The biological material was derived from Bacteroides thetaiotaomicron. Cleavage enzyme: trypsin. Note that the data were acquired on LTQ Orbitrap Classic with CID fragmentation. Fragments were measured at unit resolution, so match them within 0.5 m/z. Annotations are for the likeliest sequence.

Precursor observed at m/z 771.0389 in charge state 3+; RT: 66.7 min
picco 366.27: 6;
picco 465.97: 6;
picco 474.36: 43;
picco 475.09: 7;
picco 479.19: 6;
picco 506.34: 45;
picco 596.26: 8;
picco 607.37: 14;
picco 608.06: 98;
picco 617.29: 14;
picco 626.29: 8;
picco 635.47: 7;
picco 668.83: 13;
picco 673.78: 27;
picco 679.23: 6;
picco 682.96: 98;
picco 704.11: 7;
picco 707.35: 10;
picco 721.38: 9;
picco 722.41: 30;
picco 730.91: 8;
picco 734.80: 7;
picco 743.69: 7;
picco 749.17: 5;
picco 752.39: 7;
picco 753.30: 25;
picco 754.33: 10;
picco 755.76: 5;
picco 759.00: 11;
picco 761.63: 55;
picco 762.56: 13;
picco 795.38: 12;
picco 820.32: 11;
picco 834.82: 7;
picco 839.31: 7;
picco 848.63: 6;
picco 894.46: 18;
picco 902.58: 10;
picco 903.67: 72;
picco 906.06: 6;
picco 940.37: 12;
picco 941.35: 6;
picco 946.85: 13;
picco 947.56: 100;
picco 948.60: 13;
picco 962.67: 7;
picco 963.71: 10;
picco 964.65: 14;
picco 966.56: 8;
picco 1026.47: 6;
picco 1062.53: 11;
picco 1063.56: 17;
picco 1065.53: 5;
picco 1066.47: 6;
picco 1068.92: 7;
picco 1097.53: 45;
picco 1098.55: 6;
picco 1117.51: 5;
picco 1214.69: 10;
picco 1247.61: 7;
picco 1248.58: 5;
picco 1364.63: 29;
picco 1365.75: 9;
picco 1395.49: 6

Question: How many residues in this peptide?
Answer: Its length is 21 residues.

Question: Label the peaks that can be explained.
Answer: y4 (506.34), y5 (635.47), y6 (722.41), y8 (947.56), y8++ (474.36), y10 (1117.51), y11 (1214.69), y11++ (608.06), y13++ (730.91), b9 (966.56), b10 (1097.53), b12++ (626.29), b13 (1364.63), b13++ (682.96), b15++ (795.38), b17++ (903.67), b17-H2O++ (894.46), b12-H2O++ or y5-H2O (617.29), y12++ or b13-H2O++ (673.78), y8 13C (948.60), b10 13C (1098.55), b13 13C (1365.75)

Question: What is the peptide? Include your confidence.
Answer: ALHDVLDSDMPGLPQSEPSFR
Certainty: 99%

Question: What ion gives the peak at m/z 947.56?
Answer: Identity of m/z 947.56: y8 - the last 8 residues (PQSEPSFR), charge 1+.

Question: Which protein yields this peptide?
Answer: DUF4837 family protein (DW011_07150, A0A415M3F9), residues 51 to 71 (shared; other genes: 6).

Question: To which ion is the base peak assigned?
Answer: The signal at m/z 947.56 is annotated y8: the last 8 residues (PQSEPSFR), charge 1+.

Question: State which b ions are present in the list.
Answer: b9, b10, b12, b13, b15 and b17.